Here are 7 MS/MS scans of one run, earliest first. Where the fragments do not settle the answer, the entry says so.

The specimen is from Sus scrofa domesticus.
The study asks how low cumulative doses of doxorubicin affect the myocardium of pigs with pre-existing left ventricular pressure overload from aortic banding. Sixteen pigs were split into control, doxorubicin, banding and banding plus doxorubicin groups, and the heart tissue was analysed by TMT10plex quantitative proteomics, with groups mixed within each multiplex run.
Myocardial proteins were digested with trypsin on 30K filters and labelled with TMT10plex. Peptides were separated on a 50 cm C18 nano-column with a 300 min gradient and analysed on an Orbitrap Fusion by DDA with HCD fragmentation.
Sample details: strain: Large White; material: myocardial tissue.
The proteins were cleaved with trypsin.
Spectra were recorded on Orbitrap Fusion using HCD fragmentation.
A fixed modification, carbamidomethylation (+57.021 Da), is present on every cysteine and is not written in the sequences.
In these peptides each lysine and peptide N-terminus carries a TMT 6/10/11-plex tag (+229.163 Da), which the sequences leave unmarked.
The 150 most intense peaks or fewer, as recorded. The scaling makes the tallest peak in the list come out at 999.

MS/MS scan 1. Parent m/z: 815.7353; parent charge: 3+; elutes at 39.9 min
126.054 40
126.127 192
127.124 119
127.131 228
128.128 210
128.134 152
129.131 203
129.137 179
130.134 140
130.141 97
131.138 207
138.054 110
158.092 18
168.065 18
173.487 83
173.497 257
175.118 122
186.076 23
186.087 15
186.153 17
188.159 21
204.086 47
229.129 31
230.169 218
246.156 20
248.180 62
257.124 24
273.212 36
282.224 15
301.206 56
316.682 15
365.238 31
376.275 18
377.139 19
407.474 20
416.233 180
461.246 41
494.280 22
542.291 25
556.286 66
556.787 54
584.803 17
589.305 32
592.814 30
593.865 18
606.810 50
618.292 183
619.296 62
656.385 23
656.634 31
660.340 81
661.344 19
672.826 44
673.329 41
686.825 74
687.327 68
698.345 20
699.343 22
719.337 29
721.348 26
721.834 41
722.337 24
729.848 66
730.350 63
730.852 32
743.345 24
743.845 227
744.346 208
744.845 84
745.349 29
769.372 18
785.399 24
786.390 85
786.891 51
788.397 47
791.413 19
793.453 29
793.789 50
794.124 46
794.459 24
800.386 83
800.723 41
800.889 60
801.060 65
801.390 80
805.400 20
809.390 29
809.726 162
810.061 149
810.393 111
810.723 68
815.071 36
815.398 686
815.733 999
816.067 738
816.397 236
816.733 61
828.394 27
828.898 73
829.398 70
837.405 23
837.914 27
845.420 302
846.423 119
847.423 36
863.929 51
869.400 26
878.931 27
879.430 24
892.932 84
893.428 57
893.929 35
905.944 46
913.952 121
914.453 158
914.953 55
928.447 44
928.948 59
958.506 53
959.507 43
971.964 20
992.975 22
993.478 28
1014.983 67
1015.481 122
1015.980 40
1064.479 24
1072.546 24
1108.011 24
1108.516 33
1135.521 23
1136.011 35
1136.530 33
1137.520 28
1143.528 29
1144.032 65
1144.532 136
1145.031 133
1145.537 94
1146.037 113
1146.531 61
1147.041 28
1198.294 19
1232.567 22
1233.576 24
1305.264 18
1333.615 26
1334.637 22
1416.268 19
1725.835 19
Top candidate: unassigned

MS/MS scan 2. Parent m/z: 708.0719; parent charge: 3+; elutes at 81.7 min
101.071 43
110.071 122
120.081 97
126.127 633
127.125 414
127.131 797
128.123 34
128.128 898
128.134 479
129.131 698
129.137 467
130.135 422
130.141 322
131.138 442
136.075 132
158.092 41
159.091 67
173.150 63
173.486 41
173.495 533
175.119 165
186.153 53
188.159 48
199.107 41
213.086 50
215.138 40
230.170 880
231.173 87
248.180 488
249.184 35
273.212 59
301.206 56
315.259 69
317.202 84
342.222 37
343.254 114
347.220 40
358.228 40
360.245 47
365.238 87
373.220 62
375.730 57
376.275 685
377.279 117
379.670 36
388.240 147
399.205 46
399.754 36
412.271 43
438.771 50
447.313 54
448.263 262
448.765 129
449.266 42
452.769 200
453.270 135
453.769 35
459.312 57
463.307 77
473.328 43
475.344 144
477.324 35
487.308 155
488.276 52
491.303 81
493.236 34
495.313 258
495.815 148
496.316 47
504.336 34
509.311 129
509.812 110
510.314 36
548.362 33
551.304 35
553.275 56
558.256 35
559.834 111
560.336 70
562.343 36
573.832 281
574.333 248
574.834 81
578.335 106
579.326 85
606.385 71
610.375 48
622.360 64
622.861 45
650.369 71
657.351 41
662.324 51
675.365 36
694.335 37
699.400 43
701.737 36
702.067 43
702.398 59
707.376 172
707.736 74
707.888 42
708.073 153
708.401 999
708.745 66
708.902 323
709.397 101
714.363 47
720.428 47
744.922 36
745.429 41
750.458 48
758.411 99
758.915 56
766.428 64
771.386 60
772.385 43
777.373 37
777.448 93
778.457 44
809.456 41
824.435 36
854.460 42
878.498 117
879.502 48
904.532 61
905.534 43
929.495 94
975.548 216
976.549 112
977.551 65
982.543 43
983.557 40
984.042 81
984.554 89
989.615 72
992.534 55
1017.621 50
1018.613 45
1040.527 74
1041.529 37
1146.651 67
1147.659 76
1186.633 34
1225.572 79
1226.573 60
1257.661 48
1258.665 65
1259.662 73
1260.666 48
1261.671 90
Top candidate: ARAYGPGIEPTGNMVK picked at isotope +3 - 90%
Elemental formula: C88[13C]8H157N23[15N]2O26S
Cleavages seen: 8 of 15
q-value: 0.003
Stretches of unproven order: R2-E9
Interpreted peaks: 126.13 reporter; 127.13 reporter; 127.13 reporter; 128.12 reporter; 128.13 reporter; 128.13 reporter; 129.13 reporter; 129.14 reporter; 130.14 reporter; 130.14 reporter; 131.14 reporter; 136.08 Y immonium; 230.17 intact tag; 231.17 intact tag 13C; 273.21 a1; 301.21 b1; 376.28 y1; 377.28 y1 13C; 475.34 y2; 488.28 y7 2+; 606.39 y3; 720.43 y4; 777.45 y5; 778.46 y5 13C; 878.50 y6; 879.50 y6 13C; 975.55 y7; 976.55 y7 13C; 977.55 y7 13C2; 1257.66 y10-NH3; 1258.67 y10-NH3 13C; 1259.66 y10-NH3 13C2; 1260.67 y10-NH3 13C3

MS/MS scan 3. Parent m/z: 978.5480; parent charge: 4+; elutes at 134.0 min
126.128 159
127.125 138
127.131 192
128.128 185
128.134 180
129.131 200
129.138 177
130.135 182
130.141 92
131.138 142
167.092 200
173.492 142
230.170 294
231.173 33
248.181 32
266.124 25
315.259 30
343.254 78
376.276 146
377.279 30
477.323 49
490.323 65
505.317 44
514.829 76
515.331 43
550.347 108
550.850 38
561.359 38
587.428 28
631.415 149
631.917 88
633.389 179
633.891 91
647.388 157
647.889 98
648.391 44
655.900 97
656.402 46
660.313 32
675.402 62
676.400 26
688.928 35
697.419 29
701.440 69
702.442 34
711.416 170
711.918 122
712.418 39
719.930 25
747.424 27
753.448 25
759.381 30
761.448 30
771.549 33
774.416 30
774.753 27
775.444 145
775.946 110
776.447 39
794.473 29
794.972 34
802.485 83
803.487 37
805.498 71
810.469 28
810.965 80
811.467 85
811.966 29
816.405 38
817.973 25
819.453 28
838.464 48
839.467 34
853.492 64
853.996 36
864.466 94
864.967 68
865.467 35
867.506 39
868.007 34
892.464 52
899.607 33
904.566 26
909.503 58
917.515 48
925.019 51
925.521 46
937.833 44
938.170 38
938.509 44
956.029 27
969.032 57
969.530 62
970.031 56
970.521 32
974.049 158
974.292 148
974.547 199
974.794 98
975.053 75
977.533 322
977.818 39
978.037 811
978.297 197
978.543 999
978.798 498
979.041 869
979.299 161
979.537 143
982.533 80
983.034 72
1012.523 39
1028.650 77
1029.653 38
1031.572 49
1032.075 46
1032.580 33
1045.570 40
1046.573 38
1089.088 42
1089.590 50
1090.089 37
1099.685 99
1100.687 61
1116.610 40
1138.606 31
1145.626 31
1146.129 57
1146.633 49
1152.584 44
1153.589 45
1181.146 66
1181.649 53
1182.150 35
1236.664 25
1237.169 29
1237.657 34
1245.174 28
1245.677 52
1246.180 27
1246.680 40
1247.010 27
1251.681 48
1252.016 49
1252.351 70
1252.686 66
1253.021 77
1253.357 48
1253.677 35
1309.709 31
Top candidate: KALQEAHQQT[+27.9949]LDDLQAEEDKVNTLTK - 80%
Interpreted peaks: 126.13 reporter; 127.13 reporter; 127.13 reporter; 128.13 reporter; 128.13 reporter; 129.13 reporter; 129.14 reporter; 130.14 reporter; 130.14 reporter; 131.14 reporter; 230.17 intact tag; 231.17 intact tag 13C; 376.28 y1; 377.28 y1 13C; 477.32 y2; 514.83 b5 2+; 515.33 b5 2+ 13C; 550.35 b6 2+; 550.85 b6 2+ 13C; 587.43 b1; 631.42 y7 2+; 631.92 y7 2+ 13C; 688.93 y8 2+; 753.45 y9 2+; 771.55 b3; 805.50 y5; 817.97 y10 2+; 853.49 y11 2+; 854.00 y11 2+ 13C; 899.61 b4; 904.57 y6; 917.52 y12 2+; 974.29 parent-NH3 4+; 974.55 parent-NH3 4+ 13C; 974.79 parent-NH3 4+ 13C2; 975.05 parent-NH3 4+ 13C3; 978.54 parent 4+; 978.80 parent 4+ 13C; 979.04 parent 4+ 13C2; 979.30 parent 4+ 13C3; 1028.65 b5; 1029.65 b5 13C; 1031.57 y14 2+; 1032.08 y14 2+ 13C; 1032.58 y14 2+ 13C2; 1089.09 y15 2+; 1089.59 y15 2+ 13C; 1090.09 y15 2+ 13C2; 1099.69 b6; 1100.69 b6 13C; 1145.63 y16 2+; 1146.13 y16 2+ 13C; 1146.63 y16 2+ 13C2

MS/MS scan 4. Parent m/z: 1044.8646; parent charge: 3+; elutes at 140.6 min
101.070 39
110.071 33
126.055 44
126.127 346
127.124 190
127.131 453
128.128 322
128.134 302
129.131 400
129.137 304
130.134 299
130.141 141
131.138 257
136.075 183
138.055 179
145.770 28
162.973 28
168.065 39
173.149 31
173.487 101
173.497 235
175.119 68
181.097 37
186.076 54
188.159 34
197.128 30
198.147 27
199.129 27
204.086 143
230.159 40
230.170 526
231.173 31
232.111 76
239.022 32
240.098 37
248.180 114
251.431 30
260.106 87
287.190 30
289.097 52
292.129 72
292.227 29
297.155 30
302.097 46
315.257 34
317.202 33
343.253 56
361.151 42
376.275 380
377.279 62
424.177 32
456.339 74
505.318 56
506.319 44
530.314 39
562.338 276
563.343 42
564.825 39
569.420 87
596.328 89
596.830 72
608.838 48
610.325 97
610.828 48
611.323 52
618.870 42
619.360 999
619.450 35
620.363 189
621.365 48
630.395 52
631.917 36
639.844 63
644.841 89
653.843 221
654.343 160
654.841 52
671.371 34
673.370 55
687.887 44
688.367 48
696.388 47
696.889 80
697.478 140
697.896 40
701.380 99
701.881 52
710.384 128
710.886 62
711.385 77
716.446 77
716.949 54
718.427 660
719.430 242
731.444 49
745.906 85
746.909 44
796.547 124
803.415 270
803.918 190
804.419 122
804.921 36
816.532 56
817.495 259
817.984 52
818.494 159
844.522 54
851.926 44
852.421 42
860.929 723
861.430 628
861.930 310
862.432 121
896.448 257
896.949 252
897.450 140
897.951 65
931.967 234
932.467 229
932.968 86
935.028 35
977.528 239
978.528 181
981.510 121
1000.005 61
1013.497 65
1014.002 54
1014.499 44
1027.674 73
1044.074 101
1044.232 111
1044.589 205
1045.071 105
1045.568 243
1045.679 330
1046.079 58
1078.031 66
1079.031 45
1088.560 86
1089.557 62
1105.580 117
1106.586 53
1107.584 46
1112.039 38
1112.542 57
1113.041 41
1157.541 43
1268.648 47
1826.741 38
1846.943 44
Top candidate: RMLTISQCSLADDAAYQCVVGGEK picked at isotope +2 - 99%
Elemental formula: C126[13C]8H222N34[15N]2O43S3
Cleavages seen: 20 of 23
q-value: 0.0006
Stretches of unproven order: R1-L3, S6-Q7
Interpreted peaks: 101.07 Q immonium; 126.13 reporter; 127.12 reporter; 127.13 reporter; 128.13 reporter; 128.13 reporter; 129.13 reporter; 129.14 reporter; 130.13 reporter; 130.14 reporter; 131.14 reporter; 136.08 Y immonium; 230.17 intact tag; 231.17 intact tag 13C; 232.11 CV-CO internal; 260.11 CV internal; 289.10 QC internal; 292.13 YQ internal; 302.10 ADD internal; 361.15 CSL internal; 376.28 y1; 377.28 y1 13C; 505.32 y2; 506.32 y2 13C; 530.31 b7 2+; 562.34 y3; 563.34 y3 13C; 610.33 b8 2+; 610.83 b8 2+ 13C; 619.36 y4; 620.36 y4 13C; 621.37 y4 13C2; 630.40 b3; 644.84 b9-H2O 2+; 653.84 b9 2+; 654.34 b9 2+ 13C; 654.84 b9 2+ 13C2; 701.38 b10-H2O 2+; 701.88 b10-H2O 2+ 13C; 710.38 b10 2+; 710.89 b10 2+ 13C; 711.39 b10 2+ 13C2; 718.43 y5; 719.43 y5 13C; 731.44 b4; 745.91 b11 2+; 803.42 b12 2+; 803.92 b12 2+ 13C; 804.42 b12 2+ 13C2; 804.92 b12 2+ 13C3; 816.53 a5; 817.50 y6; 818.49 y6 13C; 844.52 b5; 851.93 b13-H2O 2+; 852.42 b13-H2O 2+ 13C; 860.93 b13 2+; 861.43 b13 2+ 13C; 861.93 b13 2+ 13C2; 862.43 b13 2+ 13C3; 896.45 b14 2+; 896.95 b14 2+ 13C; 897.45 b14 2+ 13C2; 897.95 b14 2+ 13C3; 931.97 b15 2+; 932.47 b15 2+ 13C; 932.97 b15 2+ 13C2; 977.53 y7; 978.53 y7 13C; 1013.50 b16 2+; 1014.00 b16 2+ 13C; 1014.50 b16 2+ 13C2; 1088.56 y8-NH3; 1089.56 y8-NH3 13C; 1105.58 y8; 1106.59 y8 13C; 1107.58 y8 13C2; 1157.54 b18 2+; 1268.65 y9

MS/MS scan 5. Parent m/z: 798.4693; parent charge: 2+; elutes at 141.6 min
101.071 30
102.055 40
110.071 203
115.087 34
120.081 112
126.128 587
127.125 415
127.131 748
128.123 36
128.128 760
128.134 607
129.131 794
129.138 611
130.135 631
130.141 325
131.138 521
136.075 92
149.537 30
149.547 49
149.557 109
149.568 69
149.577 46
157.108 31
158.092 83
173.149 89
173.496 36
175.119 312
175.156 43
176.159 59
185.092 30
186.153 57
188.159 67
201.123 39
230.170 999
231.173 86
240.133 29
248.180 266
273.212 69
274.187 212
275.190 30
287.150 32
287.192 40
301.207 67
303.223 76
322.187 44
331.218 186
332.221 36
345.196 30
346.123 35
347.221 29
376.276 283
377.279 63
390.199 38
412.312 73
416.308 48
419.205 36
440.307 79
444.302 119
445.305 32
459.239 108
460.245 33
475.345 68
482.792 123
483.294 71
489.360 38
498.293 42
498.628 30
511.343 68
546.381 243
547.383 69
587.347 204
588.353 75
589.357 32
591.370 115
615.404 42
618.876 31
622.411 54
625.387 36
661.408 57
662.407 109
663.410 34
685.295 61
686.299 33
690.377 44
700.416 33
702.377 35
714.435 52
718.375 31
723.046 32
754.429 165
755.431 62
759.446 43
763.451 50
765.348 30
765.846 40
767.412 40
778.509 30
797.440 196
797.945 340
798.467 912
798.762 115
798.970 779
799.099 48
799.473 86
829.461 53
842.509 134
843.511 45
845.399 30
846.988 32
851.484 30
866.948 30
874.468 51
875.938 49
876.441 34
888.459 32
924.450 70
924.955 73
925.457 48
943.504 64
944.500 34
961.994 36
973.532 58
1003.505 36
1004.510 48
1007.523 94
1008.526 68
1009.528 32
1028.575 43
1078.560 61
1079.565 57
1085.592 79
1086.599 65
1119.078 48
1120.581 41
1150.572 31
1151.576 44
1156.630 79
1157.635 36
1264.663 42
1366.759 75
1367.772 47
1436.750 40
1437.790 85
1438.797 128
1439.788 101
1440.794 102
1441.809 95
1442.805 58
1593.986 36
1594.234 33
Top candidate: PLAGGEPISLGSLR - 90%
Elemental formula: C68[13C]4H123N18[15N]O21
Cleavages seen: 7 of 13
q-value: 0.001
Stretches of unproven order: P1-L2, I8-L13
Interpreted peaks: 102.06 E immonium; 126.13 reporter; 127.13 reporter; 127.13 reporter; 128.12 reporter; 128.13 reporter; 128.13 reporter; 129.13 reporter; 129.14 reporter; 130.14 reporter; 130.14 reporter; 131.14 reporter; 157.11 y1-H2O; 158.09 y1-NH3; 175.12 y1; 230.17 intact tag; 231.17 intact tag 13C; 412.31 a2; 440.31 b2; 511.34 b3; 625.39 b5; 754.43 b6; 755.43 b6 13C; 798.47 parent 2+; 798.97 parent 2+ 13C; 799.47 parent 2+ 13C2; 842.51 y8; 843.51 y8 13C; 851.48 b7; 1028.58 y10; 1085.59 y11; 1086.60 y11 13C; 1156.63 y12; 1157.64 y12 13C

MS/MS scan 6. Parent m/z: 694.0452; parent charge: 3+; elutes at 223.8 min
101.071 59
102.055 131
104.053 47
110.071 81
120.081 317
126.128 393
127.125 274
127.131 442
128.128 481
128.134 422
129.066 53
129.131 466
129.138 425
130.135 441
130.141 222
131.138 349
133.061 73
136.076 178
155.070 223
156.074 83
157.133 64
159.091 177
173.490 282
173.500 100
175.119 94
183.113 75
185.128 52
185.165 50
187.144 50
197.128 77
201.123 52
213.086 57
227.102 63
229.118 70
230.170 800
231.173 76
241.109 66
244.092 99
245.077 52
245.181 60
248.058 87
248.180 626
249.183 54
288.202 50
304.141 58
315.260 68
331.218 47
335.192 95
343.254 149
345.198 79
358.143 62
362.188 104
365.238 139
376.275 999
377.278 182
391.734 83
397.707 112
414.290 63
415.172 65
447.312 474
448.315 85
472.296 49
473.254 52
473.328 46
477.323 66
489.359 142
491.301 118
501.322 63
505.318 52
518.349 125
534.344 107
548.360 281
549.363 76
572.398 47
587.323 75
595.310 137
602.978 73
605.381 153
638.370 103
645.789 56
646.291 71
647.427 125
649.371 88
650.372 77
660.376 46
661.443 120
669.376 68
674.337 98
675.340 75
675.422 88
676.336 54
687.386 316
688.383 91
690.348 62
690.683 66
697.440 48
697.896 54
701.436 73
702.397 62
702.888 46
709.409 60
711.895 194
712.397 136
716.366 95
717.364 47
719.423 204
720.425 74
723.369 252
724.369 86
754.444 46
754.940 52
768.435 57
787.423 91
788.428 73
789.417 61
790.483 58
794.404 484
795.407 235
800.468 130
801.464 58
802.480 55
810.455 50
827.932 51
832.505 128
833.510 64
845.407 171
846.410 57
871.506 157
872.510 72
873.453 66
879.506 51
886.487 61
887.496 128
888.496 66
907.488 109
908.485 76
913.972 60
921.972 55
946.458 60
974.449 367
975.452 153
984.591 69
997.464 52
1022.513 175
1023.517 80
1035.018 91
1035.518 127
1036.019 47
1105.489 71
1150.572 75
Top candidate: N[+0.9840]QITLALVDDEFDK - 99%
Elemental formula: C87[13C]8H152N18[15N]2O31
Cleavages seen: 10 of 13
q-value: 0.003
Stretches of unproven order: I3-T4, D9-E11
Interpreted peaks: 101.07 Q immonium; 102.06 E immonium; 120.08 F immonium; 126.13 reporter; 127.13 reporter; 127.13 reporter; 128.13 reporter; 128.13 reporter; 129.13 reporter; 129.14 reporter; 130.14 reporter; 130.14 reporter; 131.14 reporter; 230.17 intact tag; 231.17 intact tag 13C; 345.20 b1; 376.28 y1; 377.28 y1 13C; 473.25 b2; 491.30 y2; 638.37 y3; 669.38 b4-H2O; 687.39 b4; 688.38 b4 13C; 800.47 b5; 871.51 b6; 872.51 b6 13C; 984.59 b7; 997.46 y6

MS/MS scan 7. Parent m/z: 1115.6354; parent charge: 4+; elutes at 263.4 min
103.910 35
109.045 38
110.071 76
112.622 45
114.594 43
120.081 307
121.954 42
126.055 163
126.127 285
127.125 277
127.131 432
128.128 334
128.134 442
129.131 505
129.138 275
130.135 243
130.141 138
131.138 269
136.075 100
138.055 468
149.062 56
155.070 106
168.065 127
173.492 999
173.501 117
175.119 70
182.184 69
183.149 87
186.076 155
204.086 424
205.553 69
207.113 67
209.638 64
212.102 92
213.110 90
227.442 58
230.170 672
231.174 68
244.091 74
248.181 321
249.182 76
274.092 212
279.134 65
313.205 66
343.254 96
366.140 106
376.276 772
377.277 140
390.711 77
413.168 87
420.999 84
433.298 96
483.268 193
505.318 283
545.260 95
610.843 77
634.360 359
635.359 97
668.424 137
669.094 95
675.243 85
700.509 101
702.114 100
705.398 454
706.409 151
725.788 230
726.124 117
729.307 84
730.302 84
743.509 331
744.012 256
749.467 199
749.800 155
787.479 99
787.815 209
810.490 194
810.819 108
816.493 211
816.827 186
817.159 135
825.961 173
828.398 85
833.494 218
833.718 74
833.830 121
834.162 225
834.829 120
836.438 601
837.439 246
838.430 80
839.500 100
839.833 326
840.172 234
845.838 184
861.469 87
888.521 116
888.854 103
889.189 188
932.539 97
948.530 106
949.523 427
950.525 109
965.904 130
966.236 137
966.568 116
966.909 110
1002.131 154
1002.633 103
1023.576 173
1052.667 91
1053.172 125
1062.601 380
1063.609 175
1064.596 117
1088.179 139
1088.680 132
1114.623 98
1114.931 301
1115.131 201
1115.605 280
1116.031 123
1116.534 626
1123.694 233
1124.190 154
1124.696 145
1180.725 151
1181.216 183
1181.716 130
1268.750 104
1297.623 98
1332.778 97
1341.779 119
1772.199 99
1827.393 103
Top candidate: LKPAFIKPYGTVTAANSSFLTDGASAVLIMAEEK picked at isotope +2 - 95%
Elemental formula: C193[13C]16H338N42[15N]4O57S
Cleavages seen: 17 of 33
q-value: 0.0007
Stretches of unproven order: P3-K7, P8-V12, S18-T21, D22-V27
Interpreted peaks: 120.08 F immonium; 126.13 reporter; 127.13 reporter; 127.13 reporter; 128.13 reporter; 128.13 reporter; 129.13 reporter; 129.14 reporter; 130.14 reporter; 130.14 reporter; 131.14 reporter; 136.08 Y immonium; 230.17 intact tag; 231.17 intact tag 13C; 244.09 DGA internal; 343.25 b1; 376.28 y1; 377.28 y1 13C; 505.32 y2; 634.36 y3; 635.36 y3 13C; 668.42 b12 3+; 700.51 b2; 702.11 b13 3+; 705.40 y4; 725.79 b14 3+; 726.12 b14 3+ 13C; 743.51 b7 2+; 744.01 b7 2+ 13C; 749.47 b15 3+; 749.80 b15 3+ 13C; 787.48 b16 3+; 787.82 b16 3+ 13C; 816.49 b17 3+; 816.83 b17 3+ 13C; 817.16 b17 3+ 13C2; 836.44 y5; 837.44 y5 13C; 949.52 y6; 950.53 y6 13C; 965.90 b21 3+; 966.24 b21 3+ 13C; 966.57 b21 3+ 13C2; 966.91 b21 3+ 13C3; 1002.13 b12 2+; 1002.63 b12 2+ 13C; 1052.67 b13 2+; 1053.17 b13 2+ 13C; 1062.60 y7; 1063.61 y7 13C; 1088.18 b14 2+; 1088.68 b14 2+ 13C; 1115.13 parent 4+; 1123.69 b15 2+; 1124.19 b15 2+ 13C; 1124.70 b15 2+ 13C2; 1180.73 b16 2+; 1332.78 b19-NH3 2+